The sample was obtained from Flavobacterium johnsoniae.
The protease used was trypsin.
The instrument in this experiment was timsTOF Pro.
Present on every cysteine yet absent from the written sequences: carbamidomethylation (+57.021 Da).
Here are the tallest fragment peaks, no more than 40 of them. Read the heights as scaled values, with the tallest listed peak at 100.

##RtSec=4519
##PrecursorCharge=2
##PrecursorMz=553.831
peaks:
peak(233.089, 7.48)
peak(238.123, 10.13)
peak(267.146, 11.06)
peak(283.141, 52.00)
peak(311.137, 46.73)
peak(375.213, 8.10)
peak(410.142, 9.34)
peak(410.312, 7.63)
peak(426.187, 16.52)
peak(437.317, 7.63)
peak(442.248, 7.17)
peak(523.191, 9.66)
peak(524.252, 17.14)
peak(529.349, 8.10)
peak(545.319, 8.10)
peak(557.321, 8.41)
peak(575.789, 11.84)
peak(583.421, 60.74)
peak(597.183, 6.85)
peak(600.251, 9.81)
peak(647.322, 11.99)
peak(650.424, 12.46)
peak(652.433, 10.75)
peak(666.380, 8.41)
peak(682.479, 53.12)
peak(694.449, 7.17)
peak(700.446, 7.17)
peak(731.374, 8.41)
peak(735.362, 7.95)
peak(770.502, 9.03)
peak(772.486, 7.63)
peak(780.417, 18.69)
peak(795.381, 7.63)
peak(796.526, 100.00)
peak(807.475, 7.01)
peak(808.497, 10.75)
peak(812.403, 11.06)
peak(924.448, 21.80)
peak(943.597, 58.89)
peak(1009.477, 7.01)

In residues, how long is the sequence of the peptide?
Number of residues: 9.

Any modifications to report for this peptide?
No modification to report.

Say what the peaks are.
583.421 [y5]; 682.479 [y6 +V]; 796.526 [y7 +N]; 943.597 [y8 +F]; 311.137 [b2 +YF]; 524.252 [b4 +NV]; 283.141 [a2]; 545.319 [p-NH3++]

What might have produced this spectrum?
{"YFNVPILIK": 0.99}

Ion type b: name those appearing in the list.
b2 and b4.

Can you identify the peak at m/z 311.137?
The peak at m/z 311.137 is b2: the first 2 residues (YF), charge 1+.

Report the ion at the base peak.
The annotation at m/z 796.526 is y7, which stands for the last 7 residues (NVPILIK), charge 1+.